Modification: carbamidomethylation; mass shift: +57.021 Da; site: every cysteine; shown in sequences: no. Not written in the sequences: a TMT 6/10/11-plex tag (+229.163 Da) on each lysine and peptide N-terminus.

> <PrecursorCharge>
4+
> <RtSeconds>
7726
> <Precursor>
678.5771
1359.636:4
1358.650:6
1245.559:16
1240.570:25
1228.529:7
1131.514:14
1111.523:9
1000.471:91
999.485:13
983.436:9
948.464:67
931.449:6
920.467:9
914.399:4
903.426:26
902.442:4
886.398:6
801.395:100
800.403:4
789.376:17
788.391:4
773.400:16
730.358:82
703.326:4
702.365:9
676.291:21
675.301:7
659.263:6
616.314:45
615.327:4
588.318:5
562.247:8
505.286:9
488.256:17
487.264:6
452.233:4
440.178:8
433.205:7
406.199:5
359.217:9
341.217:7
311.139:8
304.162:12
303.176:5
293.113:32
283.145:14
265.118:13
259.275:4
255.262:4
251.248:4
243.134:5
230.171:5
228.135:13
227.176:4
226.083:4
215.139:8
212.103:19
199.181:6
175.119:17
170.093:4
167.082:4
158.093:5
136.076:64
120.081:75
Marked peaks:
175.119  y1
304.162  y2
433.205  y3
562.247  y4
676.291  y5
789.376  y6
903.426  y7
1000.471  y8
1131.514  y9
1245.559  y10
1358.650  y11
359.217  b1
488.256  b2
616.314  b3
730.358  b4
801.395  b5
948.464  b6
1111.523  b7
1240.570  b8
158.093  y1-NH3
659.263  y5-NH3
886.398  y7-NH3
983.436  y8-NH3
1228.529  y10-NH3
588.318  a3
702.365  a4
773.400  a5
920.467  a6
199.181  int. IL-CO
212.103  int. PN
215.139  int. EI-CO
227.176  int. IL
228.135  int. LN
243.134  int. EI
265.118  int. YE-CO
283.145  int. FY-CO
293.113  int. YE
311.139  int. FY
341.217  int. ILN
406.199  int. YEI
120.081  imm(F)
136.076  imm(Y)
230.171  tag ion
Sequence: EQ[Deamidated]QNAFYEILNMPNLNEEQ[Deamidated]R, 85%; EQQ[Deamidated]NAFYEILNMPNLNEEQ[Deamidated]R, 10%
The fragments leave the site open.
Formula: C114[13C]4H180N29[15N]O41S
Protein: Immunoglobulin G-binding protein A (spa, P38507)
Taxon: Staphylococcus aureus
Neutral mass: 2710.279 Da
Residues the ladder does not order: none

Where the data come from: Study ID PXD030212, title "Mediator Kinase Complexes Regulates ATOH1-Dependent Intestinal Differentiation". The sample material stems from Mus musculus. Sample details: material: small intestinal organoids. The proteins underwent trypsin digestion. MS/MS acquired on Orbitrap Exploris 480.